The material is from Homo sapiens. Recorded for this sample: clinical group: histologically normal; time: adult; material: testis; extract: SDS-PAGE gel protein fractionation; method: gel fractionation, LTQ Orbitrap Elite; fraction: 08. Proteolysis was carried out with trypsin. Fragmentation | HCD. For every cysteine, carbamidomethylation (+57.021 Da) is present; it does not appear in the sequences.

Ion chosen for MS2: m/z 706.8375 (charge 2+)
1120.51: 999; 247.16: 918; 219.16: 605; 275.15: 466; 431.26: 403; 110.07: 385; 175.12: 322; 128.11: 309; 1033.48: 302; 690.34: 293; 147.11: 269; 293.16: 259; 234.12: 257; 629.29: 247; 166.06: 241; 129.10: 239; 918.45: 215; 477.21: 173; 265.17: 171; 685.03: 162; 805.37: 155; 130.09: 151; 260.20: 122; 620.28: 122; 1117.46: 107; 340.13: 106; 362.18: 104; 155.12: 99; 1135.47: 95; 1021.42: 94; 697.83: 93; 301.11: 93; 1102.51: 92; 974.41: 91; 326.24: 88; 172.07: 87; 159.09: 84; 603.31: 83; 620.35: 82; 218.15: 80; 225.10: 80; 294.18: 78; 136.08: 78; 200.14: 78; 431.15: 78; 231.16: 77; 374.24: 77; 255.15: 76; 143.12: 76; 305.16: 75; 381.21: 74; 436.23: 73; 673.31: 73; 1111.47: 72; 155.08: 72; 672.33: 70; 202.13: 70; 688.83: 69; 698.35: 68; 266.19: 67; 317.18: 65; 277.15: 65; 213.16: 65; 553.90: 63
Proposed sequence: [+42.0106]-LHSDIDSGDGNIK, almost certain, 99%
Formula: C58H93N17O24
Calculated mass: 1411.6579 Da
Explained intensity: 58%
Backbone bonds with an ion: 11 of 12
Taxon: Homo sapiens
Measured neutral mass: 1411.660 Da
Fragment ions:
147.11  y1
260.20  y2
374.24  y3
431.26  y4
603.31  y6
690.34  y7
805.37  y8
918.45  y9
1033.48  y10
1120.51  y11
629.29  y12++
293.16  b2
129.10  y1-H2O
130.09  y1-NH3
672.33  y7-H2O
673.31  y7-NH3
1102.51  y11-H2O
620.28  y12-H2O++
275.15  b2-H2O
362.18  b3-H2O
477.21  b4-H2O
1021.42  b10-H2O
1135.47  b11-H2O
128.11  a1
265.17  a2
697.83  precursor-H2O++
172.07  int. GN
225.10  int. HS
340.13  int. HSD
110.07  immonium H